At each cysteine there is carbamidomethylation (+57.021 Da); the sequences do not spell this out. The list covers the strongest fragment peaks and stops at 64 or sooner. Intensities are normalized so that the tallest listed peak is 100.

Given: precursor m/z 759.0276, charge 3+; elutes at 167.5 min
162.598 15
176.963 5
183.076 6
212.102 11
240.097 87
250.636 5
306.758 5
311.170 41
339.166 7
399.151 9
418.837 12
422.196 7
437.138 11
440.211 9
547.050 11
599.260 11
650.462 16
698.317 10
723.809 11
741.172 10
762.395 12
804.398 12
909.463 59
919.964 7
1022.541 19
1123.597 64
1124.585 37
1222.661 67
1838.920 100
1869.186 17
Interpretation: (+42.01)-AS(+79.97)GVTVDDSVVTIFNDMKVR
Probability correct: 90%
Monoisotopic mass: 2274.0603 Da | Matched intensity: 65% | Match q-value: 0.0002 | Protein: Cofilin-2-like isoform X1 (LOC113114163, A0A6P6QUC6) | Location: 37-56 | Neutral mass: 2274.061 Da
Fragment assignments: 183.076 b2-H3PO4 | 240.097 b3-H3PO4 | 339.166 b4-H3PO4 | 437.138 b4 | 440.211 b5-H3PO4 | 762.395 y6 | 909.463 y7 | 919.964 y16++ | 1022.541 y8 | 1123.597 y9 | 1222.661 y10 | 1838.920 y16

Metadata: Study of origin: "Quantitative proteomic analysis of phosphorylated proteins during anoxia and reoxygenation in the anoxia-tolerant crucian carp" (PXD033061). Species: Carassius carassius. Conditions of this sample: material: brain; extract: phosphopeptides (TiO2 enrichment). The protein sample was treated with trypsin for digestion. Mass spectrometer: Q Exactive.